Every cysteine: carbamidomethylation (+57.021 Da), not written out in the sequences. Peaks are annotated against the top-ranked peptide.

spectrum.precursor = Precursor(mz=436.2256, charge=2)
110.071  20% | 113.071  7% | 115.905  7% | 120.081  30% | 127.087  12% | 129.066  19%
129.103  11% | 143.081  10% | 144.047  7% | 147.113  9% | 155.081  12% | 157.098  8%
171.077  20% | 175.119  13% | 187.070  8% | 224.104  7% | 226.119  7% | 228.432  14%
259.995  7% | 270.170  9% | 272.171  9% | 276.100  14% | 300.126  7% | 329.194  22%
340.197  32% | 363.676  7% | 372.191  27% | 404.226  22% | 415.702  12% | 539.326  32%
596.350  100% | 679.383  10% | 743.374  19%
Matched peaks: 596.350: y6; 539.326: y5; 340.197: y7-CH4SO^2+; 372.191: y7^2+; 404.226: precursor-CH4SO^2+; 329.194: y3; 129.066: b2; 743.374: y7; 276.100: b3; 175.119: y1; 127.087: GP-CO internal; 155.081: GP internal; 679.383: y7-CH4SO; 272.171: y2; 270.170: y5^2+
Possible peptides:
1) GAM[Oxidation]GPLGPR	99%
Error: -1.7 ppm
Share of listed intensity explained: 64%
Bonds covered: 6 of 8
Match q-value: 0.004
From protein: Collagen type V alpha 2 chain (Col5a2, A0ABK0LY08)
Precursor neutral mass: 870.437 Da
Cleavage: one end was not made by the enzyme
Order taken from the database: G1-A2, P5-L6

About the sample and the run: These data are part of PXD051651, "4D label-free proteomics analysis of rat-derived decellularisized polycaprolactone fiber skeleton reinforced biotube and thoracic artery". Species of origin: Rattus norvegicus. Decellularized scaffolds trypsin-digested; peptides separated on EASY-nLC 1000 nano-UHPLC, NSI ionization, analysed label-free (4D) on Orbitrap Exploris 480. The sample was digested using trypsin. The spectra were recorded with HCD fragmentation.